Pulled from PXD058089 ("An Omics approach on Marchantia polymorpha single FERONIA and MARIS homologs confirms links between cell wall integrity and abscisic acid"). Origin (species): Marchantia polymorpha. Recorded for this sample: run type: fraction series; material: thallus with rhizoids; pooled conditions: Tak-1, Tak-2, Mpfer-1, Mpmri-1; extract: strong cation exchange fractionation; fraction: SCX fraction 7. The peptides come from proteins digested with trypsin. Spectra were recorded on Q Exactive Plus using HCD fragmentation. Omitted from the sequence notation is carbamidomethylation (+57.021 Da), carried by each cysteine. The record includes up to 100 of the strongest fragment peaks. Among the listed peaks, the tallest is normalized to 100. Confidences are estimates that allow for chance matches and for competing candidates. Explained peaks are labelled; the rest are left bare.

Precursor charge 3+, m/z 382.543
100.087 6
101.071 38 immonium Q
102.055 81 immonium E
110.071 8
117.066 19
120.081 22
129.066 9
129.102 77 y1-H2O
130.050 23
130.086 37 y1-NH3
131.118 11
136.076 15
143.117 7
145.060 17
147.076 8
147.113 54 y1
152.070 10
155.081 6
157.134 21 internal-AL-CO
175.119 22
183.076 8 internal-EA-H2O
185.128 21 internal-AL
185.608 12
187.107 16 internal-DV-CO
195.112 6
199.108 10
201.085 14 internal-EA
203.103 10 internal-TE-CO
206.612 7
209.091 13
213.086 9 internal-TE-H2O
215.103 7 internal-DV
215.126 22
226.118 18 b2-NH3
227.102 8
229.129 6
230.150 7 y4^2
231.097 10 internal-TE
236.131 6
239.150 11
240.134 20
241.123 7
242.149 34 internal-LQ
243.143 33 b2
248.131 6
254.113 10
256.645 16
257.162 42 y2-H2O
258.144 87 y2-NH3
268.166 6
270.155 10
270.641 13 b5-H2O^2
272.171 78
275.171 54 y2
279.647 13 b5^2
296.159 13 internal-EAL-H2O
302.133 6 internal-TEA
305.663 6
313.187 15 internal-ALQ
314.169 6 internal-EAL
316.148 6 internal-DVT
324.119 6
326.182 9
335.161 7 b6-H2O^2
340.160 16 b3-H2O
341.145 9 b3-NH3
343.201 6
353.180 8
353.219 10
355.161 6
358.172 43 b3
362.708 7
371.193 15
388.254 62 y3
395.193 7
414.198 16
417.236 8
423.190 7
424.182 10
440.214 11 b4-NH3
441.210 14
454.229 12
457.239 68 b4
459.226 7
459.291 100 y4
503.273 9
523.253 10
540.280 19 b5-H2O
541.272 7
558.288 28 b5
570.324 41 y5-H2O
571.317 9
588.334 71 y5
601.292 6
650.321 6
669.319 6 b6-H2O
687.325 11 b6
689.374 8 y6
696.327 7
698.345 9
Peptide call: NKDVTEALQK
Assignment confidence: very strong, 99%
Mods: none; Matched intensity: 66%; Protein: ERBB-3 BINDING PROTEIN 1 (AXG93_1774s1310, A0A176W361); Measured neutral mass: 1144.607 Da